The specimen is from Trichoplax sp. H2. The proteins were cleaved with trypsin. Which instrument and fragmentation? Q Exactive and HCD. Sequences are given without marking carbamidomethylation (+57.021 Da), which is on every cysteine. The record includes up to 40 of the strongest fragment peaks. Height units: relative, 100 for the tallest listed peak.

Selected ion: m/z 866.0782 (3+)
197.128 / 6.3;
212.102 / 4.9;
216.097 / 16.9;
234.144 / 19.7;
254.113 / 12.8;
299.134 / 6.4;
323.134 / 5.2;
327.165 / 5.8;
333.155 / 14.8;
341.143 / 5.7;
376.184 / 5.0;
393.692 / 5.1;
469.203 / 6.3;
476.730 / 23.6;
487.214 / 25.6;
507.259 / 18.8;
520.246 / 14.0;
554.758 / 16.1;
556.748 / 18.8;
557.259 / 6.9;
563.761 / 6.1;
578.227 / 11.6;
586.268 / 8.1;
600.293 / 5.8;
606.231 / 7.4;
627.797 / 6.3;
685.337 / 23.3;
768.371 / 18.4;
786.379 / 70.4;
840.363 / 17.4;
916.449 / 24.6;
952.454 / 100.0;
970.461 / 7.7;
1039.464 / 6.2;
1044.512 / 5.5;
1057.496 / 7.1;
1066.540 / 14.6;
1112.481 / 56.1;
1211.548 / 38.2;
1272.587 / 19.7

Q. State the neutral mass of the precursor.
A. Multiplying (m/z − 1.00728) by 3 gives a neutral mass of 2595.213 Da.

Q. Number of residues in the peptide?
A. 23 amino acid residues.

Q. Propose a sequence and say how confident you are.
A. {"VPTQCVTPSSSQIVCPNSFCISK": "very high"}

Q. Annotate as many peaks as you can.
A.
y2	234.144
y4	507.259
y8	952.454
y8^2	476.730
y9	1112.481
y9^2	556.748
y10	1211.548
b2	197.128
b5	586.268
b6	685.337
b7	786.379
b9	970.461
b10	1057.496
b12	1272.587
b7-H2O	768.371
int(PN)	212.102
int(SQ)	216.097
int(PNS)	299.134
int(PTQ)	327.165
int(PSSSQ)	487.214
int(PSSSQI)	600.293
int(PNSFC)	606.231

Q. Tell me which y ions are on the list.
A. y2, y4, y8, y9 and y10.

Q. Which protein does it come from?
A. MAM domain-containing protein (TRIADDRAFT_64188, B3S5U0, Trichoplax adhaerens), residues 2465 to 2487.

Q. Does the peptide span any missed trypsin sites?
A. No missed sites.